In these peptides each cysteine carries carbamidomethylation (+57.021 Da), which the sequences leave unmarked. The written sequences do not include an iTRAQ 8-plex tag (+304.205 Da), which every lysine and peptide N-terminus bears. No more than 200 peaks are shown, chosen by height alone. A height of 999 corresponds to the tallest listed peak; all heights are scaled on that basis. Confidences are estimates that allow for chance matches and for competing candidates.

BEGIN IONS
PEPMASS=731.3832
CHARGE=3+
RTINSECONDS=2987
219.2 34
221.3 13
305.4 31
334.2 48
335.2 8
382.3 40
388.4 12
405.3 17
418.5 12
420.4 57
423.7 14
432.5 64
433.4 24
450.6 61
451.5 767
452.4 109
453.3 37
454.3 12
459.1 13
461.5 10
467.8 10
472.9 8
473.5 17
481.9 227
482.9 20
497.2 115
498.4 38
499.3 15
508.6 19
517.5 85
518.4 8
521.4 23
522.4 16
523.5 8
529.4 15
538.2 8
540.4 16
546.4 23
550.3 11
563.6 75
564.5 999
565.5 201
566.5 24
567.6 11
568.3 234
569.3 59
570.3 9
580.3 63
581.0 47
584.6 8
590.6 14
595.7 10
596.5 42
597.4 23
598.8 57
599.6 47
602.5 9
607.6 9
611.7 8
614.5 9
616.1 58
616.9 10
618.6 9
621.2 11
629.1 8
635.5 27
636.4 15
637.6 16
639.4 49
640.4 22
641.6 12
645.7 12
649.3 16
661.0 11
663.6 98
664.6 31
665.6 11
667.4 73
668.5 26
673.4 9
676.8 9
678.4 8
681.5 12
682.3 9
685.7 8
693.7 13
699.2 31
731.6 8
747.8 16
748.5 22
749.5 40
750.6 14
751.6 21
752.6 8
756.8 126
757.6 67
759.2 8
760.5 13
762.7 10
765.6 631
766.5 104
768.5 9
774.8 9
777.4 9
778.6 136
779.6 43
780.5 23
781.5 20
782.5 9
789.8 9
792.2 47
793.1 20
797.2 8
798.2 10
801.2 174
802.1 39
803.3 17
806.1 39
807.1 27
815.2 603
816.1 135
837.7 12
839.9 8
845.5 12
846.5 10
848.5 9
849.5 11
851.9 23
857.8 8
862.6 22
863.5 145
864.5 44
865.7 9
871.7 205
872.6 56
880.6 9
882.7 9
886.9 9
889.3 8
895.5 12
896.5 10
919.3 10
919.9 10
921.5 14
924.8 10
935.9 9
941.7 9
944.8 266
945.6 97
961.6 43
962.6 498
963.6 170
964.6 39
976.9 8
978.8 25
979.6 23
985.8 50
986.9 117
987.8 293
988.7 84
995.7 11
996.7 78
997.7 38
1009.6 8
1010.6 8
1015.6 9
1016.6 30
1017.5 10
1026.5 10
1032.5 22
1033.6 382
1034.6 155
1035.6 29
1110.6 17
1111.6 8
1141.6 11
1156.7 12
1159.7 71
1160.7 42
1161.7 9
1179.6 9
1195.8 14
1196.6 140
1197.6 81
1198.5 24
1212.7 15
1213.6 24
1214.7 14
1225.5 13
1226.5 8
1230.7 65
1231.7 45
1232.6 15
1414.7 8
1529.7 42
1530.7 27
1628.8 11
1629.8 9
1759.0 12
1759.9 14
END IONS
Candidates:
- DTNNNVAYW[+31.9898]DVLK (good, 90%)
PTMs: dioxidation on W9 | Molecular formula: C83[13C]14H150N24[15N]2O31 | Theoretical neutral mass: 2191.1371 Da | Error: -4.2 ppm | Intensity explained: 58% | Backbone bonds with an ion: 12 of 12 | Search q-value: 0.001 | Neutral mass: 2191.128 Da
What each peak is: y2 (564.5); y1 (451.5); b10²⁺ (765.6); b11²⁺ (815.2); b6 (962.6); b7 (1033.6); b6²⁺ (481.9); b12²⁺ (871.7); y2 isotope (565.5); b6 isotope (963.6); b7 isotope (1034.6); b5 (863.5); b8 (1196.6); y4 (778.6); y1 isotope (452.4); y3 (663.6); b7²⁺ (517.5); b8 isotope (1197.6); y5 (996.7); y6 (1159.7); y7 (1230.7); y7²⁺ (616.1); b1 (420.4); y7 isotope (1231.7); b5 isotope (864.5); b10 (1529.7); y6 isotope (1160.7); b4 (749.5); y5 isotope (997.7); y3 isotope (664.6); b7-NH3 (1016.6); b10 isotope (1530.7); b3 (635.5); b2 (521.4); b12-H2O²⁺ (862.6); b3 isotope (636.4); b4 isotope (750.6); b7-NH3 isotope (1017.5)

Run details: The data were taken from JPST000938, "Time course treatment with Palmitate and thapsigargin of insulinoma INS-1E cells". Organism(s): Rattus rattus. Conditions of this sample: material: INS-1E insulinoma cells; strain: INS-1E. Digestion protease: trypsin. Spectra from LTQ Orbitrap Velos, fragmentation method CID. The fragment scans are low resolution (about ±0.5 m/z).